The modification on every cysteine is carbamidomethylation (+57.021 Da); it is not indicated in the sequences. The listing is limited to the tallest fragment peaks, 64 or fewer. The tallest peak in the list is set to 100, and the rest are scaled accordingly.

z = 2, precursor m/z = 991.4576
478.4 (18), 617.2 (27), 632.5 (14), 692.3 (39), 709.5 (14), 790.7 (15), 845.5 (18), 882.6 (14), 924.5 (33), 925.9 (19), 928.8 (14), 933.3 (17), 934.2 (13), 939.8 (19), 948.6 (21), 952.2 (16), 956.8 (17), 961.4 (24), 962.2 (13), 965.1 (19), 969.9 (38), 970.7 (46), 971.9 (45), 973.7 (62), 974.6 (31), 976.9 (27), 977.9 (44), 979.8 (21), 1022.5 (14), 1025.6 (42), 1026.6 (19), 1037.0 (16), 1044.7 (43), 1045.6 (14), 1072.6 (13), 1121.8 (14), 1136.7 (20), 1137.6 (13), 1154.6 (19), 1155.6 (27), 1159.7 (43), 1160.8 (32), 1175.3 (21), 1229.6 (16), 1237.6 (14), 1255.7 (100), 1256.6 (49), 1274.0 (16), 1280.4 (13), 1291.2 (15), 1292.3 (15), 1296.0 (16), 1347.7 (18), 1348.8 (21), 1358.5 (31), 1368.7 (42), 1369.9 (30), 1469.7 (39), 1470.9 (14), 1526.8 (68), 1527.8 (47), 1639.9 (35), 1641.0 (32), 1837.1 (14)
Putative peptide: [+43.0058]-DFESLGMDPDTVVLSGEK (confidence 35%) or anything else (confidence 65%)
Measured neutral mass: 1980.901 Da
Peak identities:
b5-H2O+: 617.2
y6+: 632.5
b6+: 692.3
y10+: 1044.7
y10+ M+1: 1045.6
y11+: 1159.7
y11+ M+1: 1160.8
y13+: 1347.7

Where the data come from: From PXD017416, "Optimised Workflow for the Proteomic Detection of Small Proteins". The sample material stems from Bacillus subtilis subsp. subtilis str. 168. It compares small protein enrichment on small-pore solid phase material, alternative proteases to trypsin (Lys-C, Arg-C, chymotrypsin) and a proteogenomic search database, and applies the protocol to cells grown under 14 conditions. The sample: strain: 168 trp+; material: cells; extract: Lys-C digest; method: LTQ Orbitrap Elite, CID. Digestion: trypsin. Tandem mass spectra were obtained by CID. Expect fragment mass errors of up to 0.5 m/z.